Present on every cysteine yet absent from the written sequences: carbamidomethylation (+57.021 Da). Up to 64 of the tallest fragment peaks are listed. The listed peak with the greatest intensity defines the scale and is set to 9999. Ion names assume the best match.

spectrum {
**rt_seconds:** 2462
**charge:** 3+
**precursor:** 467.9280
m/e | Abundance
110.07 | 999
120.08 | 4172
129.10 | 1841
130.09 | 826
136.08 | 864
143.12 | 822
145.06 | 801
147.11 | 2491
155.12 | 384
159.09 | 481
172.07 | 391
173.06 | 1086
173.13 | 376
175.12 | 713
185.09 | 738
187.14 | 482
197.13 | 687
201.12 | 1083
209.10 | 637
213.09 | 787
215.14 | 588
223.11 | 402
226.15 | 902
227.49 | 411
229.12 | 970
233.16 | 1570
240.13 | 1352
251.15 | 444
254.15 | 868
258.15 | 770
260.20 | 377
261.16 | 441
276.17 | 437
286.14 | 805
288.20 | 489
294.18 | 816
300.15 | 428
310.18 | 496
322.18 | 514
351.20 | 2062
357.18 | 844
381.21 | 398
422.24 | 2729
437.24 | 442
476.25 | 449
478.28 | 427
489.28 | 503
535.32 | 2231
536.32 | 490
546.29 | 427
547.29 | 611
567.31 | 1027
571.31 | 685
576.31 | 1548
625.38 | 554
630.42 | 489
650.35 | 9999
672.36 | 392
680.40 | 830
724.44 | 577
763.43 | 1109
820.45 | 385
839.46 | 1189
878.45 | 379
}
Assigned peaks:
- 147.11: y1
- 630.42: y6
- 478.28: y9 2+
- 571.31: y11 2+
- 381.21: y11 3+
- 261.16: b2
- 129.10: y1-H2O
- 130.09: y1-NH3
- 233.16: a2
- 110.07: immonium H
- 120.08: immonium F
Potential peptides:
1. FLADTSHLLSAVK [90%]
Modified residues: none | Calculated mass: 1400.7664 Da | Mass error: -3.0 ppm | Matched intensity: 22% | Cleavages seen: 4 of 12 | Measured neutral mass: 1400.762 Da
Likely also present: DGIDLAGFK, charge 2, m/z 468.25; its peaks: b2 173.06, b3 286.14, y2 294.18, y3 351.20, y4 422.24, y5 535.32, y6 650.35, y7 763.43

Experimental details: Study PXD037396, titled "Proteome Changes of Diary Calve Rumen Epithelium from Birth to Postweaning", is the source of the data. Sample: Bos taurus. Recorded for this sample: strain: Holstein; material: rumen epithelium. Digested with trypsin. Instrument: Q Exactive HF, HCD.